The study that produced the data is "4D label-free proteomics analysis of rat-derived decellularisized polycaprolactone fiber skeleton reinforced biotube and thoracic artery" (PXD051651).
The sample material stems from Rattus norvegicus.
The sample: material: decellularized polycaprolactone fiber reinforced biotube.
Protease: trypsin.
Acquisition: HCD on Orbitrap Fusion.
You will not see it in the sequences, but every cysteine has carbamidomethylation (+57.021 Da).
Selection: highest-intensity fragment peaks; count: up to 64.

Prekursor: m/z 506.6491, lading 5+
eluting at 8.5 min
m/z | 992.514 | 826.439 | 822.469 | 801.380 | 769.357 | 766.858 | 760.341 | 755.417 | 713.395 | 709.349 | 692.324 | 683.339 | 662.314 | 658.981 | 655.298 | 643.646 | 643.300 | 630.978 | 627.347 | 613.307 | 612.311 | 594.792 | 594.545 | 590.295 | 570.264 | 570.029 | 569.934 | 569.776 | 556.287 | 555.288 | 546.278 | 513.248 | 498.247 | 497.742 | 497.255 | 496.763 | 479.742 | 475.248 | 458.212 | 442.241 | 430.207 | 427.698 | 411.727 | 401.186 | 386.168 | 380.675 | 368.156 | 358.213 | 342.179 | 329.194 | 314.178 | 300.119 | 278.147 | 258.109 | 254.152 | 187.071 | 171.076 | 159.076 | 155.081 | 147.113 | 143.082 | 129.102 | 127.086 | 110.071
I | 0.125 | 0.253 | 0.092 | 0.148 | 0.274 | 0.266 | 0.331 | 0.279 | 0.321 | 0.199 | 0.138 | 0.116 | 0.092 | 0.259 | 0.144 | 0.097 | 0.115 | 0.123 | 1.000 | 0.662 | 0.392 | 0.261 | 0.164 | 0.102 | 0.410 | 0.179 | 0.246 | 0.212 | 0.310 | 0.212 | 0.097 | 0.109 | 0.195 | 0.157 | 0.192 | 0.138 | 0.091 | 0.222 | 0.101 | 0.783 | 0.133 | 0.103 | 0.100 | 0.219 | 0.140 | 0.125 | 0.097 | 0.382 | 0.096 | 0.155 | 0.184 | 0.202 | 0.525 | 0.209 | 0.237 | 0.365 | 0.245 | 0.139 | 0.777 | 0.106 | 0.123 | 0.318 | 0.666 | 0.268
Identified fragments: y3 (329.194); y4 (442.241); y5 (555.288); y5++ (278.147); y6 (612.311); y8++ (411.727); y10 (992.514); y10++ (496.763); y15++ (709.349); y16++ (766.858); y21+++ (662.314); b2 (155.081); b3 (254.152); b17++ (769.357); b17+++ (513.248); b19+++ (569.934); b22+++ (658.981); b16-NH3++ (692.324); a2 (127.086); P(+15.99)G-CO internal (143.082); P(+15.99)G internal (171.076); Imm-H (110.071); b19+++ 13C (570.264)
Best candidate: GPVGPHGPP(+15.99)GKDGSSGHP(+15.99)GPIGP(+15.99)P(+15.99)GPR
Confidence: outside chance